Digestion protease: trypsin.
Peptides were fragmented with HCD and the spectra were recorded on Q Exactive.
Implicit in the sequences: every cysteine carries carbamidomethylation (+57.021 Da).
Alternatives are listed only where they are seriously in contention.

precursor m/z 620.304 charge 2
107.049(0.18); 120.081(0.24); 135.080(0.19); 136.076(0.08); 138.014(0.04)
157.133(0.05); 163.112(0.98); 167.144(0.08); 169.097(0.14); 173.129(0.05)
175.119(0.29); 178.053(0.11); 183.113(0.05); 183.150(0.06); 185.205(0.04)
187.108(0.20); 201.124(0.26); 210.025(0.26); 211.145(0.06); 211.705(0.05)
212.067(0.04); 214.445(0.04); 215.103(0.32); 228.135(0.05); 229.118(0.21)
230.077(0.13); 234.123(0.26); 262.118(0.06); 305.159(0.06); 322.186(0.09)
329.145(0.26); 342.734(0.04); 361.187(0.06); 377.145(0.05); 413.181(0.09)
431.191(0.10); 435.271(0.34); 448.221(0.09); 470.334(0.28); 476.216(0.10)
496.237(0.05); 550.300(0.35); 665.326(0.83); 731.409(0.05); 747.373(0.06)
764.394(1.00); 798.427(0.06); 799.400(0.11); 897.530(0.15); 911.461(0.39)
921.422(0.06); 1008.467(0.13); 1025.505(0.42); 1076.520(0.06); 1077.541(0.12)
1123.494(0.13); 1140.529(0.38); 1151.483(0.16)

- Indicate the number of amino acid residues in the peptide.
  Length: 10 residues.

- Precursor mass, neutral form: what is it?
  Taking the proton mass 1.00728 off the m/z and then multiplying by 2 gives 1238.593 Da.

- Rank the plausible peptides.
  1. VDNFVDDLFR - 0.99

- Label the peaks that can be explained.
  175.119,y1
322.186,y2
435.271,y3
550.300,y4
665.326,y5
764.394,y6
911.461,y7
1025.505,y8
1140.529,y9
215.103,b2
329.145,b3
476.216,b4
305.159,y2-NH3
747.373,y6-NH3
1123.494,y9-NH3
187.108,a2
448.221,a4
201.124,internal-DL-CO
229.118,internal-DL
230.077,internal-DN
234.123,internal-NF-CO
262.118,internal-NF
361.187,internal-NFV
377.145,internal-DNF
120.081,imm(F)

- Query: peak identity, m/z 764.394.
  m/z 764.394 = y6; the last 6 residues (VDDLFR), charge 1+.

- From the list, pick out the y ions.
  y1, y2, y3, y4, y5, y6, y7, y8 and y9.

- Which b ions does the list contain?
  b2, b3 and b4.